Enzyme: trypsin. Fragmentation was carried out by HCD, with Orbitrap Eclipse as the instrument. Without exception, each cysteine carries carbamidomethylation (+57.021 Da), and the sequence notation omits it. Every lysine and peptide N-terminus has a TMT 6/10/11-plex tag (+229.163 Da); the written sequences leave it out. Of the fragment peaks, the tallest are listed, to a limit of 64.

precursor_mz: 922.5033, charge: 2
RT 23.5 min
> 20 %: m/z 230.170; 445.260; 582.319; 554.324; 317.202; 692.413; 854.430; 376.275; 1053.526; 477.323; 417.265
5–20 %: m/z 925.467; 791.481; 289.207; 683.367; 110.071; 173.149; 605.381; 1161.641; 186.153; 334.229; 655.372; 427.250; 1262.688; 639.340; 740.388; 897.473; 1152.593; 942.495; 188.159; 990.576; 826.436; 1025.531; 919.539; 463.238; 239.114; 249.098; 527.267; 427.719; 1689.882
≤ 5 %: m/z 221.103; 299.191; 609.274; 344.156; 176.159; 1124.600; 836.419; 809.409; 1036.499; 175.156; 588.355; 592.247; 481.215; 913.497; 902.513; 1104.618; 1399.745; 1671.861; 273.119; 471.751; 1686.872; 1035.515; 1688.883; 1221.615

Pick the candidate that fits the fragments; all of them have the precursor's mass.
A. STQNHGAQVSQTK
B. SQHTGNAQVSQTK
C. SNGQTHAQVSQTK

The answer is B. For the b and y ions, the match counts are 15 for A, 23 for B and 15 for C.

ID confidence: very strong, 99%
Peak identities: 110.071 H immonium, 221.103 internal HT-18, 230.170 cleaved tag, 239.114 internal HT, 273.119 internal TGN, 289.207 a1, 317.202 b1, 344.156 internal TGNA, 376.275 y1, 417.265 a2, 427.250 b2-18, 427.719 b6^2, 445.260 b2, 463.238 b7^2, 477.323 y2, 527.267 b8^2, 554.324 a3, 582.319 b3, 588.355 y3-17, 605.381 y3, 655.372 a4, 683.367 b4, 692.413 y4, 740.388 b5, 791.481 y5, 826.436 a6, 836.419 b6-18, 854.430 b6, 897.473 a7, 902.513 y6-17, 913.497 prec-18^2, 919.539 y6, 925.467 b7, 990.576 y7, 1025.531 a8, 1035.515 b8-18, 1036.499 b8-17, 1053.526 b8, 1104.618 y8, 1124.600 a9, 1152.593 b9, 1161.641 y9, 1221.615 b10-18, 1262.688 y10, 1399.745 y11